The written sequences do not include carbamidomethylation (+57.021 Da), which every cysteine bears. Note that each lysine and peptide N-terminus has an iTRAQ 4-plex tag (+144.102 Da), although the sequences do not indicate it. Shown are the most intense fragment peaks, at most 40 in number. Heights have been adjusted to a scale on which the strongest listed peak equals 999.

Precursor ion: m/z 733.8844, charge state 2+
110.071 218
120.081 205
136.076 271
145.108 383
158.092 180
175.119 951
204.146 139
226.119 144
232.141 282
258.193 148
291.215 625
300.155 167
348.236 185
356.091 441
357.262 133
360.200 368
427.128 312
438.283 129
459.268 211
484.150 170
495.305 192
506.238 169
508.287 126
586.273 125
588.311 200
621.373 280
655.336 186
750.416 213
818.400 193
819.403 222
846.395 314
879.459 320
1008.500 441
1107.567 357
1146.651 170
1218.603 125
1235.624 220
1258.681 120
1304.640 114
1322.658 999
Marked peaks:
175.119: y(1)
508.287: y(4)
621.373: y(5)
750.416: y(6)
879.459: y(7)
1008.500: y(8)
1107.567: y(9)
1235.624: y(10)
232.141: b(1)
360.200: b(2)
459.268: b(3)
588.311: b(4)
846.395: b(6)
158.092: y(1)-NH3
1218.603: y(10)-NH3
204.146: a(1)
818.400: a(6)
120.081: F immonium
145.108: whole tag
Possible identities:
1. SQVEEELFSVR (99%)
PTMs: only the fixed ones; Chemical formula: C61[13C]3H103N16[15N]O22; Mass error: +0.5 ppm; Matched intensity: 51%; Bond coverage: 8 of 10; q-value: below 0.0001; Protein: Plectin (Plec, Q9QXS1); Protein positions: 2369-2379; Organism: Mus musculus; Residues the ladder does not order: F8-V10

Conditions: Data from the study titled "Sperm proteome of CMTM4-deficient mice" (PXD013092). The sample was prepared from Mus musculus. Experimental condition: material: sperm; itraq mix: Cmtm4 knockout and wild type. The digestion used trypsin. The experiment used Q Exactive as its mass spectrometer.